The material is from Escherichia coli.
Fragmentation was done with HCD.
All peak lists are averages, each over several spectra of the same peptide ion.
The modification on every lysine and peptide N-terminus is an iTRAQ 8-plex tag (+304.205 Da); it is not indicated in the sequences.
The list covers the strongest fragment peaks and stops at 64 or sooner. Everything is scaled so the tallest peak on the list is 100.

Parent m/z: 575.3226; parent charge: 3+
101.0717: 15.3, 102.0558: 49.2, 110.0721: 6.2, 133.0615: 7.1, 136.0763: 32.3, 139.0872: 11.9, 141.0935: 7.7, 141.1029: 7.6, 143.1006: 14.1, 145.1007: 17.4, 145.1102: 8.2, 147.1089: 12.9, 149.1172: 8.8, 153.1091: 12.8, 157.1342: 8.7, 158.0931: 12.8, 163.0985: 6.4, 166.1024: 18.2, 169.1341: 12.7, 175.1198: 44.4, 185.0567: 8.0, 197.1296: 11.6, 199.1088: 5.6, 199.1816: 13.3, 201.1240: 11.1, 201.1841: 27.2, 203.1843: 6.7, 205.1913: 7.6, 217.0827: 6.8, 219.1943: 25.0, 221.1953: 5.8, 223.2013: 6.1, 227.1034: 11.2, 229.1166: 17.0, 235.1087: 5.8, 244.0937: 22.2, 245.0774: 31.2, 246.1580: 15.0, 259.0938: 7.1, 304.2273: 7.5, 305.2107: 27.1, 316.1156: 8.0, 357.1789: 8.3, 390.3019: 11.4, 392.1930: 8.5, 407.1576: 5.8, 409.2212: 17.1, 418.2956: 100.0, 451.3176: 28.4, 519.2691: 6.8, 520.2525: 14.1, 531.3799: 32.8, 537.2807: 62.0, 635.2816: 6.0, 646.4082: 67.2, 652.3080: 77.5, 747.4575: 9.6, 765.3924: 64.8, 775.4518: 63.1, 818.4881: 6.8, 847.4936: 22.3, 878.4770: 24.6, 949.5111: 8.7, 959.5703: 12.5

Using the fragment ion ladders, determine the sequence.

The neutral mass of the precursor (m/z 575.3226, 3+) is 1722.946 Da.

y-ion ladder, read starting at the C-terminus, from H2O plus a proton (19.018):
y1 175.1198: +156.1020 = R
y2 246.1580: +71.0382 = A
y3 409.2212: +163.0632 = Y
y4 537.2807: +128.0595 = Q
y5 652.3080: +115.0273 = D
y6 765.3924: +113.0844 = L/I
y7 878.4770: +113.0846 = L/I
y8 949.5111: +71.0341 = A
Step from the last y ion to MH+: 774.44 = a gap (residues unknown)

The b ions, taken from the N-terminus, build up from a proton (1.007):
b1 418.2956: +417.2883 = L/I with the terminal +304.21
b2 531.3799: +113.0843 = L/I
b3 646.4082: +115.0283 = D
b4 775.4518: +129.0436 = E
b6 959.5703: +184.1185 = possibly A + L/I (order not shown)

Peptide match LIDEALLDQYAR; calc. mass 1722.946 Da. The steps do not tell L from I, so the letters chosen there are not shown by the ladders.

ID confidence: 99%
Annotation: {"immonium Q": 101.0717, "immonium E": 102.0558, "immonium Y": 136.0763, "y(1)-17": 158.0931, "y(1)": 175.1198, "internal ID-28": 201.1240, "internal DE-28": 217.0827, "internal ID": 229.1166, "internal YA": 235.1087, "internal DQ": 244.0937, "internal DE": 245.0774, "y(2)": 246.1580, "cleaved tag": 305.2107, "internal DEA": 316.1156, "internal LDQ": 357.1789, "a(1)": 390.3019, "y(3)-17": 392.1930, "internal DQY": 407.1576, "y(3)": 409.2212, "b(1)": 418.2956, "y(4)-18": 519.2691, "y(4)-17": 520.2525, "b(2)": 531.3799, "y(4)": 537.2807, "y(5)-17": 635.2816, "b(3)": 646.4082, "y(5)": 652.3080, "a(4)": 747.4575, "y(6)": 765.3924, "b(4)": 775.4518, "y(7)": 878.4770, "y(8)": 949.5111, "b(6)": 959.5703}